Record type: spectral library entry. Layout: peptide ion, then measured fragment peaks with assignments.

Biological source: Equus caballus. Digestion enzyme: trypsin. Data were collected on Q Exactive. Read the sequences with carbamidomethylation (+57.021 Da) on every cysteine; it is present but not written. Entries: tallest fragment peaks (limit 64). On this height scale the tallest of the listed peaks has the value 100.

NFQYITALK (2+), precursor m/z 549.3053
* 101.072;13 = imm(Q)
* 102.056;4
* 104.053;7
* 110.072;9
* 120.081;100 = imm(F)
* 126.092;7
* 127.087;10
* 129.103;42 = y1-H2O
* 130.065;14
* 130.086;14 = y1-NH3
* 136.076;94 = imm(Y)
* 143.118;6
* 147.113;29 = y1
* 155.081;6 = int(TA-H2O)
* 165.102;6
* 173.092;11 = int(TA)
* 175.087;16
* 175.119;9
* 185.129;7 = int(AL)
* 193.097;8
* 199.180;11
* 217.097;13
* 223.108;4
* 231.097;7
* 234.124;37 = a2
* 249.160;8 = int(YI-CO)
* 260.197;12 = y2
* 262.119;7 = b2
* 276.134;7 = int(FQ)
* 277.155;8 = int(YI)
* 283.144;7
* 285.156;8
* 286.176;7 = int(ITA)
* 292.129;6 = int(QY)
* 299.139;10
* 331.234;8 = y3
* 372.167;4 = b3-H2O
* 432.282;20 = y4
* 449.462;7
* 545.367;4 = y5
* 708.429;14 = y6
* 747.402;8
* 836.485;7 = y7
Match probability: 99%